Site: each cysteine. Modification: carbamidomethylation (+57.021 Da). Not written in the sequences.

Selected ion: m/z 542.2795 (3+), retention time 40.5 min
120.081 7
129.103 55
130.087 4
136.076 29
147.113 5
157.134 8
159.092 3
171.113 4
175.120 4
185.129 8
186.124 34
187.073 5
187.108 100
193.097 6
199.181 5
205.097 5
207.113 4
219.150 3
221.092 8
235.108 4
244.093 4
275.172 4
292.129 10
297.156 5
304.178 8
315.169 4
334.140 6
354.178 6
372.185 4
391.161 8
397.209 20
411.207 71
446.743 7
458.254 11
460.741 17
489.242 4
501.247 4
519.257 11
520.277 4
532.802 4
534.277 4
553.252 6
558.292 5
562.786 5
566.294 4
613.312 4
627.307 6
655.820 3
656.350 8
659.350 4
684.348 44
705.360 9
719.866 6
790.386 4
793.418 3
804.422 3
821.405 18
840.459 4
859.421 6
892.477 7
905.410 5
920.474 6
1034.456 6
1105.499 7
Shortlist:
- RFPGPEHVFGEGKPA 99%
Chemical formula: C75H109N21O20
Calculated monoisotopic mass: 1623.8158 Da
Precursor mass error: +0.6 ppm
Share of listed intensity explained: 60%
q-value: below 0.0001
Neutral mass: 1623.817 Da
Matched peaks: 187.108 = y2 | 558.292 = y6 | 705.360 = y7 | 804.422 = y8 | 304.178 = b2 | 458.254 = b4 | 684.348 = b6 | 821.405 = b7 | 411.207 = b7^2+ | 920.474 = b8 | 460.741 = b8^2+ | 534.277 = b9^2+ | 562.786 = b10^2+ | 627.307 = b11^2+ | 655.820 = b12^2+ | 719.866 = b13^2+ | 656.350 = a6 | 892.477 = a8 | 186.124 = int(GK) | 187.073 = int(GE) | 205.097 = int(FG) | 244.093 = int(GEG) | 297.156 = int(EGK-H2O) | 315.169 = int(EGK) | 334.140 = int(FGE) | 372.185 = int(GEGK) | 391.161 = int(FGEG) | 120.081 = immonium F
Probable second peptide in the scan: IGYALAEDSHYGAGAK/3 at m/z 541.60, with 147.113 = y1 | 171.113 = b2 | 275.172 = y3 | 566.294 = y6 | 790.386 = y8 | 905.410 = y9 | 1034.456 = y10 | 1105.499 = y11

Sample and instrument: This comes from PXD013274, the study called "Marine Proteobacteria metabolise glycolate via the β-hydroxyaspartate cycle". The sample material stems from Paracoccus denitrificans PD1222. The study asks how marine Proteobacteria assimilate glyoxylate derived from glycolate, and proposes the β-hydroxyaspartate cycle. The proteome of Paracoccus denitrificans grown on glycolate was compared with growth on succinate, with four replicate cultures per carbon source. The sample: strain: PD1222; material: cells; time: mid-exponential phase; extract: SDS lysate, tryptic peptides (SP3). Digestion protease: trypsin. Mass spectrometer used: Q Exactive.